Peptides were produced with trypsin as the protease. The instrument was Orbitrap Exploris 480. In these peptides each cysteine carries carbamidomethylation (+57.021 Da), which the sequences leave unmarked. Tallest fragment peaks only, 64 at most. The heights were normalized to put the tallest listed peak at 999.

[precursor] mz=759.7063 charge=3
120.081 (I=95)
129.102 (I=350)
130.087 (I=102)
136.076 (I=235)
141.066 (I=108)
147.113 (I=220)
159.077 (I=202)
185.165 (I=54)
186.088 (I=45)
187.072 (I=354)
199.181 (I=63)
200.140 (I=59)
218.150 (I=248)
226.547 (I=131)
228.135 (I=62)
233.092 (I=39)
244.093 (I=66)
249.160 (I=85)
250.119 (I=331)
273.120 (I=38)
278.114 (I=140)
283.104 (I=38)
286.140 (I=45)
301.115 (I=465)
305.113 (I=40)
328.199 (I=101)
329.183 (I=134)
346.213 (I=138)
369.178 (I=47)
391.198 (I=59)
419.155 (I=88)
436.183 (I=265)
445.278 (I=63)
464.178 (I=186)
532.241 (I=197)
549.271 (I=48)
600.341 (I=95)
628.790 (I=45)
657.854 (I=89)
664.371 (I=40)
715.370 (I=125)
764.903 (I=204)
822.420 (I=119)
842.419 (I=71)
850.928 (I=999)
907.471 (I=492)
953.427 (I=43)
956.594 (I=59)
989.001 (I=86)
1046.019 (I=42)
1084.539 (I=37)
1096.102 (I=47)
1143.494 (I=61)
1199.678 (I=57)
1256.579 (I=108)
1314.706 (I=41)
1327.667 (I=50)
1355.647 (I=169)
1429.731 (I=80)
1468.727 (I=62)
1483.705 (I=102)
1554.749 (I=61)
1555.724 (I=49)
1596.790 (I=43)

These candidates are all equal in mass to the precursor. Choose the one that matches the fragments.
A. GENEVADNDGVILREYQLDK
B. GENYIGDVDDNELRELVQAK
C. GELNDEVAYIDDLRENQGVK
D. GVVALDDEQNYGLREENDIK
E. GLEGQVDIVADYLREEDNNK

The answer is B. Matched b and y ion counts: 5 for A, 20 for B, 3 for C, 1 for D and 1 for E.

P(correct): 99%
Matched peaks: 147.113 -> y1; 218.150 -> y2; 346.213 -> y3; 445.278 -> y4; 956.594 -> y8; 1199.678 -> y10; 600.341 -> y10 2+; 1314.706 -> y11; 657.854 -> y11 2+; 1429.731 -> y12; 715.370 -> y12 2+; 764.903 -> y13 2+; 822.420 -> y14 2+; 850.928 -> y15 2+; 907.471 -> y16 2+; 989.001 -> y17 2+; 1046.019 -> y18 2+; 187.072 -> b2; 301.115 -> b3; 464.178 -> b4; 129.102 -> y1-H2O; 130.087 -> y1-NH3; 200.140 -> y2-H2O; 328.199 -> y3-H2O; 329.183 -> y3-NH3; 842.419 -> y15-NH3 2+; 283.104 -> b3-H2O; 159.077 -> a2; 273.120 -> a3; 436.183 -> a4; 228.135 -> internal-VQ; 244.093 -> internal-EN; 250.119 -> internal-NY-CO; 278.114 -> internal-NY; 286.140 -> internal-IGD; 391.198 -> internal-NYI; 136.076 -> immonium Y